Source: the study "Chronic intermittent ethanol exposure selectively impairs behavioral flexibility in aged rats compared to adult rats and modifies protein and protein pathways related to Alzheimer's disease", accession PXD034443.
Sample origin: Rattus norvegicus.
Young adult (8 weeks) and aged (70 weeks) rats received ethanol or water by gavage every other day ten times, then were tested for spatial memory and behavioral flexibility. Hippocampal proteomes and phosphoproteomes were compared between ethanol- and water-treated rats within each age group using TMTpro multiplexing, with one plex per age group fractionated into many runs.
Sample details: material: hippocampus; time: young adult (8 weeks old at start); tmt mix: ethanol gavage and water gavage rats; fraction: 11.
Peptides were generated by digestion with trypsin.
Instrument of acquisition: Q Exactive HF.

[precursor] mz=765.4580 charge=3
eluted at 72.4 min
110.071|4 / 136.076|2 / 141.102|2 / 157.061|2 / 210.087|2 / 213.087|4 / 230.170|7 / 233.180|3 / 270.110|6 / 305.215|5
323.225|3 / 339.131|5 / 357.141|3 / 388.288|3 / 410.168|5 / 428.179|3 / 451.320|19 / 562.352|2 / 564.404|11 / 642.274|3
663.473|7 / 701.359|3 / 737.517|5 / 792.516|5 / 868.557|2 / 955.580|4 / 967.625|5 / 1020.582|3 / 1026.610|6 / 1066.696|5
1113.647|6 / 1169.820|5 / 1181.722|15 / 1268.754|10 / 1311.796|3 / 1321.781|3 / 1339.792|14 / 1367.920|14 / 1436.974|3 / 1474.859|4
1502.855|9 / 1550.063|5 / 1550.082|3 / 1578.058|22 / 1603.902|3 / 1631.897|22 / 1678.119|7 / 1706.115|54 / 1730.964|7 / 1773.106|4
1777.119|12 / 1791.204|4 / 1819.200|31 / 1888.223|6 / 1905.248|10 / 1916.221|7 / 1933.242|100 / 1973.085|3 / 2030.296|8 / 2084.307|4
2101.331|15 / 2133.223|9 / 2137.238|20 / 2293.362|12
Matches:
#1 [TMTpro]-K[TMTpro]MVVDSAYEVIK[TMTpro] (99%)
Modified residues: a TMTpro tag on the N-terminus, a TMTpro tag on K1 and a TMTpro tag on K12; Elemental formula: C86[13C]21H179N17[15N]6O28S; Bonds covered: 11 of 11; Protein: L-lactate dehydrogenase B chain (Ldhb, P42123); Protein's organism: Rattus norvegicus; Observed mass: 2293.352 Da
Explained peaks: 136.076 -> imm Y; 305.215 -> whole tag; 451.320 -> y1+; 564.404 -> y2+; 663.473 -> y3+; 737.517 -> b1+; 792.516 -> y4+; 868.557 -> b2+; 955.580 -> y5+; 967.625 -> b3+; 1026.610 -> y6+; 1066.696 -> b4+; 1113.647 -> y7+; 1181.722 -> b5+; 1268.754 -> b6+; 1311.796 -> a7+; 1321.781 -> b7-H2O+; 1339.792 -> b7+; 1474.859 -> a8+; 1502.855 -> b8+; 1603.902 -> a9+; 1631.897 -> b9+; 1730.964 -> b10+